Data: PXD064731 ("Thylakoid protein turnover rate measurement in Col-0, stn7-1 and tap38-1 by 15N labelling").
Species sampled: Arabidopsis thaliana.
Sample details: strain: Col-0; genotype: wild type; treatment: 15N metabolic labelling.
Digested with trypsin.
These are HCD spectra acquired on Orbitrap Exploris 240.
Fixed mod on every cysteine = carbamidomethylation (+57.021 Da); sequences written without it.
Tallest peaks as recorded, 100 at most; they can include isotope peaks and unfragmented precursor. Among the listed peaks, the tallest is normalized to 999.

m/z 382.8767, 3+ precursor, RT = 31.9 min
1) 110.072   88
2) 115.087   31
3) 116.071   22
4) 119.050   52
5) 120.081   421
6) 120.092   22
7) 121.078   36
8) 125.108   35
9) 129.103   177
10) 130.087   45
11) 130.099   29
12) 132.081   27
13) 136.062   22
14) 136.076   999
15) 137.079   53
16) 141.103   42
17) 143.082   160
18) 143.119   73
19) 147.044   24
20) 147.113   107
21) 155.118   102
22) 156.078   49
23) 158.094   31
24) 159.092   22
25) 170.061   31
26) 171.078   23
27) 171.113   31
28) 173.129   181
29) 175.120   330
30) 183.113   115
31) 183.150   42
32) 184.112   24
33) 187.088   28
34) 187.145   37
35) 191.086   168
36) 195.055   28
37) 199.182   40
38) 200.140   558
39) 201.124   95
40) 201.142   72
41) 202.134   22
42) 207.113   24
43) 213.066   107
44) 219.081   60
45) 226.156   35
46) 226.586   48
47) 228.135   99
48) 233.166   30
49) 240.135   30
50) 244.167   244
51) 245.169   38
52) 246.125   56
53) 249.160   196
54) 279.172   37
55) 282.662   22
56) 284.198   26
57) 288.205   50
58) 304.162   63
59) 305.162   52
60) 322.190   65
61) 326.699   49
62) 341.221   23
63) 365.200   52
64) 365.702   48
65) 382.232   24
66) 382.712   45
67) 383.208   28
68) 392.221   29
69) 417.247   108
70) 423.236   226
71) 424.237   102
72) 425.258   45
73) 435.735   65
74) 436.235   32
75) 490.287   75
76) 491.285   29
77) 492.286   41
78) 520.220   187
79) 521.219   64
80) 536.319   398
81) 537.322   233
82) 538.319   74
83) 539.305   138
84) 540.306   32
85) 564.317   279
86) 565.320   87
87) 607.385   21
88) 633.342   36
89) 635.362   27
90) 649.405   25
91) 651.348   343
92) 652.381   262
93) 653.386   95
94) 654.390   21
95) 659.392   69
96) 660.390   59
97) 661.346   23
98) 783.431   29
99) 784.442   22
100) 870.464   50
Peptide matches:
- YLSMLNHLR - almost certain
Formula: C51H83N15O13S; Theoretical neutral mass: 1145.6015 Da; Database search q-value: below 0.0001; Measured neutral mass: 1145.608 Da; Order not fixed by the main ion series: Y1-L2
Annotated peaks: imm(H) (110.072), imm(Y) (136.076), imm(Y) M+1 (137.079), y1-NH3 (158.094), y1 (175.120), a2 (249.160), y2 (288.205), y5^2+ (326.699), y6^2+ (392.221), y3 (425.258), y7^2+ (435.735), y7^2+ M+1 (436.235), y4 (539.305), y4 M+1 (540.306), y5-NH3 (635.362), y5 (652.381), y5 M+1 (653.386), y5 M+2 (654.390), y6 (783.431), y7 (870.464)